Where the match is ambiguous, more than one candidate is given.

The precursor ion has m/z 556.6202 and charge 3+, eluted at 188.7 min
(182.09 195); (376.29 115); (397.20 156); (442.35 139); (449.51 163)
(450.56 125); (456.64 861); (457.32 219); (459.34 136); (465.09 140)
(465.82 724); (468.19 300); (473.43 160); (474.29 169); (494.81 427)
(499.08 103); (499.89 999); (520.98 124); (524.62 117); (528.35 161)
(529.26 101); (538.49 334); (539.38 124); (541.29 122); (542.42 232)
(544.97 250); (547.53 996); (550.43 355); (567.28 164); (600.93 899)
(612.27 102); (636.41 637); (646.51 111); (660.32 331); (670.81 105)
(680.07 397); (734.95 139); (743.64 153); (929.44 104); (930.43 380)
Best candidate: (+229.16)-LTESPC(+57.02)ALVASQY, probability 0.90
Precursor mass error: -3.1 ppm
Share of listed intensity explained: 36%
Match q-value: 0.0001
Observed mass: 1666.839 Da
What each peak is: y1 (182.09), y3 (397.20), b6 2+ (459.34), y4 (468.19), b7 2+ (494.81), b8-H2O 2+ (542.42), y5 (567.28), b9 2+ (600.93), b10 2+ (636.41), b4 (660.32), b11-H2O 2+ (670.81), b11 2+ (680.07), b12-H2O 2+ (734.95)

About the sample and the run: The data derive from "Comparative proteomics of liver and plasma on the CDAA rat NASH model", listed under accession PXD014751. Sample from Rattus norvegicus. The peptides come from proteins digested with trypsin. The instrument in this experiment was Orbitrap Fusion Lumos; ions were fragmented by CID. MS2 resolution: low (0.5 m/z tolerance).